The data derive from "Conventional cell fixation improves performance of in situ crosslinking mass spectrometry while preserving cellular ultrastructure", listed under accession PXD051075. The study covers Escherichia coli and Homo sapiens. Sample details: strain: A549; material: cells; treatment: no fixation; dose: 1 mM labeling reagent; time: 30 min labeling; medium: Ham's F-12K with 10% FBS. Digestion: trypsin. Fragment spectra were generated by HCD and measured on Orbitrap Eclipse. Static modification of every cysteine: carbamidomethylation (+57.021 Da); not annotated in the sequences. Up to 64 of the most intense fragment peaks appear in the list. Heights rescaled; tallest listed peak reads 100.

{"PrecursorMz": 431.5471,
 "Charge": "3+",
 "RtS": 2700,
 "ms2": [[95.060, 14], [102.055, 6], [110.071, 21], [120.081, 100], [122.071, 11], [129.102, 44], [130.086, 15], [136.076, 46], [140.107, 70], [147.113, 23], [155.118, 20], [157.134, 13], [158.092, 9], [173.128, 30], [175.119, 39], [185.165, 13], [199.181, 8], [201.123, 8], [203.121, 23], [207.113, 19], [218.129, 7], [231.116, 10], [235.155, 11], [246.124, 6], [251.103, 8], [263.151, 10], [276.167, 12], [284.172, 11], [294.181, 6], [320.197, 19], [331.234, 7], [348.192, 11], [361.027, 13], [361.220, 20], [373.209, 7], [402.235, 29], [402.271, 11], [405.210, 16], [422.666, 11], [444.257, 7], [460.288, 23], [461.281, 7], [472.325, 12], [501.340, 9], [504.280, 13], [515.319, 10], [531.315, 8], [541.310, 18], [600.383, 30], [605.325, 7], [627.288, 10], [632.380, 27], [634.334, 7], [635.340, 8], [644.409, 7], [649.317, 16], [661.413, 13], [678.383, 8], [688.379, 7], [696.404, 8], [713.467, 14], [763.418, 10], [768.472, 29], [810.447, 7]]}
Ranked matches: {"FGDYNK[+56.0262]EVHK": "35%", "none of these": "65%"}
Neutral mass: 1291.619 Da
Peak assignments: {"120.081": "Imm-F", "136.076": "Imm-Y", "129.102": "y1-18", "147.113": "y1", "110.071": "Imm-H", "130.086": "y1-17", "284.172": "y2", "678.383": "y5-18", "696.404": "y5", "810.447": "y6", "102.055": "Imm-E"}